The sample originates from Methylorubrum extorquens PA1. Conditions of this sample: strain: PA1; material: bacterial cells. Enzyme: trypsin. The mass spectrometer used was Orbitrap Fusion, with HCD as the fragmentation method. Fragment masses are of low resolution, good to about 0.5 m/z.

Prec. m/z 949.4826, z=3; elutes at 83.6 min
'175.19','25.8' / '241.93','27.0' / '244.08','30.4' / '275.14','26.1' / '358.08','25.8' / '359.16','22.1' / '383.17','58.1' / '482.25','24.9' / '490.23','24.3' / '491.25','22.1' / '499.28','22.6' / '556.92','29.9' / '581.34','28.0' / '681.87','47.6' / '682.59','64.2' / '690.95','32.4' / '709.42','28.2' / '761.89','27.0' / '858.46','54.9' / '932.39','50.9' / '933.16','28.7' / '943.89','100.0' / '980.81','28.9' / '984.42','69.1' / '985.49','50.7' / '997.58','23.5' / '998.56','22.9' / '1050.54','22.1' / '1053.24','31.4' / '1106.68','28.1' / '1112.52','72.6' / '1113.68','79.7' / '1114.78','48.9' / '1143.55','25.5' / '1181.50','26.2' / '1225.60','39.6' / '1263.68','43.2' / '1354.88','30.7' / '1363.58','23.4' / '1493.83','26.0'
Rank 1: [+27.9949]-VFTDAGEHVPVTVLQIDQC[+57.0215]QVVAHR
ID confidence: favoured, 70%
Observed mass: 2845.426 Da
What each peak is:
175.19,y1+
241.93,y4++
275.14,b2+
358.08,b3-H2O+
383.17,y3+
482.25,y4+
499.28,y8++
556.92,y9++
581.34,y5+
681.87,b13-H2O++
690.95,b13++
709.42,y6+
858.46,y23+++
932.39,y16++
984.42,b9+
985.49,b9+ iso1
997.58,y8+
1050.54,y18++
1112.52,y9+
1143.55,y20++
1225.60,y10+
1493.83,b14+